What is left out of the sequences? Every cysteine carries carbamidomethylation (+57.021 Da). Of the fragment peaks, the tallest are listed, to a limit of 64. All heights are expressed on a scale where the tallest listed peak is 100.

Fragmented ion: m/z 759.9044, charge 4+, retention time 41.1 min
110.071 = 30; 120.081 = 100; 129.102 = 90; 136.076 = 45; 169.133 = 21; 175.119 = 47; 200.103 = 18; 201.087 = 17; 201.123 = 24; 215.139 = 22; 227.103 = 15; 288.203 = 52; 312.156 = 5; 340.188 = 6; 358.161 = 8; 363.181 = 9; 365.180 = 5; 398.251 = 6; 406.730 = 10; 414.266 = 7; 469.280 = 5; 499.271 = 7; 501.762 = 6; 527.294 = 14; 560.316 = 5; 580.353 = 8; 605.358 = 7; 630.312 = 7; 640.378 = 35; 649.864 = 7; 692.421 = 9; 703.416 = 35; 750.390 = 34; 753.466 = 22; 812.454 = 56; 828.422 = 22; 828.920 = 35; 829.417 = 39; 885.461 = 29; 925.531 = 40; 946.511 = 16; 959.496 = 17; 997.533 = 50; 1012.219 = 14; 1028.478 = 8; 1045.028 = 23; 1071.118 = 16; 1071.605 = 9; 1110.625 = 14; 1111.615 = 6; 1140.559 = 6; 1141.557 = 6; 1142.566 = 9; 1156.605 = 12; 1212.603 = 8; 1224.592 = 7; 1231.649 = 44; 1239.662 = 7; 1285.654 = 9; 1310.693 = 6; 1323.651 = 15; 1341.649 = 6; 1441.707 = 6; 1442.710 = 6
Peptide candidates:
* RIQEIIEDLEAQVTLECAIPQKFHR (secure, 99%)
Precursor error: +0.7 ppm | Cleavages seen: 14 of 24 | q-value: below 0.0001 | Taxon: Homo sapiens | Neutral mass: 3035.588 Da
Peak identities: {"immonium F": 120.081, "y6": 812.454, "b8": 997.533, "y1": 175.119, "y7": 925.531, "b5": 640.378, "y12 2+": 750.390, "immonium H": 110.071, "b6": 753.466, "b4": 527.294, "b9": 1110.625, "y9": 1156.605, "y6 2+": 406.730, "y19 2+": 1142.566, "y10": 1285.654, "internal-IED": 358.161, "b10": 1239.662, "b8 2+": 499.271, "b11": 1310.693, "b3": 398.251}

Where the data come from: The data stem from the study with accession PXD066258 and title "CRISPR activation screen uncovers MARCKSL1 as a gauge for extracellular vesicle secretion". Sample from Homo sapiens. TurboID streptavidin pull-down gel bands; reduction, alkylation, in-gel trypsin digestion. The protein sample was treated with trypsin for digestion. Spectra were acquired by HCD fragmentation.